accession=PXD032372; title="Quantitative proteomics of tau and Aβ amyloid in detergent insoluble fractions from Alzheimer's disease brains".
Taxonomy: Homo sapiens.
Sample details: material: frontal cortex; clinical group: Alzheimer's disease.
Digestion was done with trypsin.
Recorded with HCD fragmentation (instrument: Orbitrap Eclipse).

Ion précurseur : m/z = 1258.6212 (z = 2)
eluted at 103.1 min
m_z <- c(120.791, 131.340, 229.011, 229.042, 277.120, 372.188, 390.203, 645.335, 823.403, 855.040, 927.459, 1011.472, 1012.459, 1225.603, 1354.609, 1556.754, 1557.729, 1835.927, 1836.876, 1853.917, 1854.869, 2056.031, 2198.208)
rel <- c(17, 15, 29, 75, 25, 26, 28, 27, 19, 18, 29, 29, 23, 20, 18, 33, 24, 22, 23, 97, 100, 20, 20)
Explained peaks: 277.120 -> b2+ | 372.188 -> b3-H2O+ | 390.203 -> b3+ | 645.335 -> b6-H2O+ | 927.459 -> y17++ | 1011.472 -> y9+ | 1225.603 -> y11+ | 1556.754 -> y14+ | 1836.876 -> y17-NH3+ | 1853.917 -> y17+ | 2056.031 -> y19+
Shortlist:
1) EFIATTPSITTETISTTMEN(+0.98)SLK	80%
Precursor neutral mass: 2515.228 Da